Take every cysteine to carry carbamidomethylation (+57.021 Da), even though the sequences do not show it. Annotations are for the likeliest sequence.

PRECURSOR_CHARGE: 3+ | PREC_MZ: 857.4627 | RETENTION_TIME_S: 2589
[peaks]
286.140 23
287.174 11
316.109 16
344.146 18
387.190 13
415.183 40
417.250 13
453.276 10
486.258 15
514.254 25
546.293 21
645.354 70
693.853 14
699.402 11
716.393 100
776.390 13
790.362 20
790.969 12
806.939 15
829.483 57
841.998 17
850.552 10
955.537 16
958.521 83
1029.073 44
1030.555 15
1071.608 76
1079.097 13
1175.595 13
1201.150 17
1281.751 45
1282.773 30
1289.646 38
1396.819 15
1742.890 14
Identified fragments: 417.250 = y3; 546.293 = y4; 645.354 = y5; 716.393 = y6; 829.483 = y7; 958.521 = y8; 1071.608 = y9; 1281.751 = y11; 790.969 = y14 2+; 955.537 = y17 2+; 1029.073 = y18 2+; 286.140 = b3; 415.183 = b4; 514.254 = b5; 790.362 = b7; 1175.595 = b11; 1289.646 = b12; 693.853 = b13 2+; 806.939 = b15 2+; 387.190 = a4; 486.258 = a5; 287.174 = internal-TGK; 344.146 = internal-DEV; 453.276 = internal-PLLE
Suggested sequence: VADEVFEVTGKNPLLEIAVELER (0.99)
PTMs: none
Formula: C115H188N28O38
Theoretical neutral mass: 2569.3639 Da
Precursor error: +0.9 ppm
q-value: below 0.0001
Observed mass: 2569.366 Da
Stretches of unproven order: V1-D3, V8-T9, G10-K11, L21-R23

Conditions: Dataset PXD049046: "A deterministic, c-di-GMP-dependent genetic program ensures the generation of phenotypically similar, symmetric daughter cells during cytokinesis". The sample originates from Myxococcus xanthus. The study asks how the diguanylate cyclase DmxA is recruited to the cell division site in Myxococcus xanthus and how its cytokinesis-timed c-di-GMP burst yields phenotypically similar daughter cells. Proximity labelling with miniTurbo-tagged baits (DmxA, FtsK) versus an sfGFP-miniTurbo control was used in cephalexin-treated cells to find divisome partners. The sample: material: cells; treatment: biotin 100 µM and cephalexin 35 µg/ml; time: 4 h; medium: 1% CTT liquid medium; extract: streptavidin enrichment of biotinylated proteins, on-bead tryptic digest. The digest was prepared with trypsin. Tandem mass spectra were obtained on Orbitrap Exploris 480 by means of HCD fragmentation.